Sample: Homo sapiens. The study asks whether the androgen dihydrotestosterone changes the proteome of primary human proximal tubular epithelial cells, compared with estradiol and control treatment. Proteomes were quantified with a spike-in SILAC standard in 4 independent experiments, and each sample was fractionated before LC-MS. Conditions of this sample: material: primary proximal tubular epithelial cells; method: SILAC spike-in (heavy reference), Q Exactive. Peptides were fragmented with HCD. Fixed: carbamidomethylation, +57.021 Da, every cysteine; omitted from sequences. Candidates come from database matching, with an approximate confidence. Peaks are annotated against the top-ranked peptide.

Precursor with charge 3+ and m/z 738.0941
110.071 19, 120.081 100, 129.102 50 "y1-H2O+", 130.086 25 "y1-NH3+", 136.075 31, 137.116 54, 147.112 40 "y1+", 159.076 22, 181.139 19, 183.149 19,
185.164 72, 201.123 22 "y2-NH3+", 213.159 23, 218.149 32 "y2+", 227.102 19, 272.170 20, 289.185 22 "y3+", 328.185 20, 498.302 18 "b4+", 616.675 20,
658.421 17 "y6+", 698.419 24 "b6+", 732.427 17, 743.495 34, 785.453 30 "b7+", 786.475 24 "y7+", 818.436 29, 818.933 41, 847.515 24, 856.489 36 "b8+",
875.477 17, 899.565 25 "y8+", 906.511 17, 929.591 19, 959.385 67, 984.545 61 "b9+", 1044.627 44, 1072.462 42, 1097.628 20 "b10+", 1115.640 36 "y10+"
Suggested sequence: IRIDSLSAQLSQ[Deamidated]LQKQLAAK
Posterior probability: 98%
Modified residues: deamidation on Q12; Calculated monoisotopic mass: 2211.2587 Da; Precursor mass error: +0.8 ppm; Cleavages seen: 12 of 19; Protein: Prelamin-A/C (LMNA, P02545); Position in protein: 297-316; Protein's organism: Homo sapiens; Measured neutral mass: 2211.260 Da; Order not fixed by the main ion series: I1-D4, S5-L6, S11-Q12, K15-L17